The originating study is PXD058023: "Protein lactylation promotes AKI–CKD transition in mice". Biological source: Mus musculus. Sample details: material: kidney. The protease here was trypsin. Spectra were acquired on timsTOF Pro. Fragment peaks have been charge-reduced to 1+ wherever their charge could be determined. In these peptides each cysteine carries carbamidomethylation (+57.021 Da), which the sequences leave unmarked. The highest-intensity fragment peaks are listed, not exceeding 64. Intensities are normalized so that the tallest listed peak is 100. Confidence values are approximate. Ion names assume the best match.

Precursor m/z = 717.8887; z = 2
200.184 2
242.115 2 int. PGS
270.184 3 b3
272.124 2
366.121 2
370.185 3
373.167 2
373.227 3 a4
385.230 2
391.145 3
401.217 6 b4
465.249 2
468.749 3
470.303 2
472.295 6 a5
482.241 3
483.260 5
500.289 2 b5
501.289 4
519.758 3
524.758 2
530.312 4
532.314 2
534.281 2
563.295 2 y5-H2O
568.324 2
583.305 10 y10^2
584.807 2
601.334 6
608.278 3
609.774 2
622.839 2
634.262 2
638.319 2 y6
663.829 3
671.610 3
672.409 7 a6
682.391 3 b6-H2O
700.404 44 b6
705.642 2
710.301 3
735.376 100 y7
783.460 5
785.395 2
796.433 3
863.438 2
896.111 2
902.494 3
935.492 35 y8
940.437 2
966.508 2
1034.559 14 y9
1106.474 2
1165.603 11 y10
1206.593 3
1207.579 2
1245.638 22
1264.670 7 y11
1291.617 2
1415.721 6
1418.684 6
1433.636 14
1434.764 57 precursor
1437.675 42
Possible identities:
1. GLVMVK[+72.0211]PGSIQPH (prob. 0.90)
Elemental formula: C64H107N17O18S
Calculated monoisotopic mass: 1433.7701 Da
Precursor error: -5.0 ppm
Protein match: Elongation factor Tu, mitochondrial (Tufm, Q8BFR5)
Species: Mus musculus
Cleavage: one end was not made by the enzyme
Order not fixed by the main ion series: G1-L2, G8-H13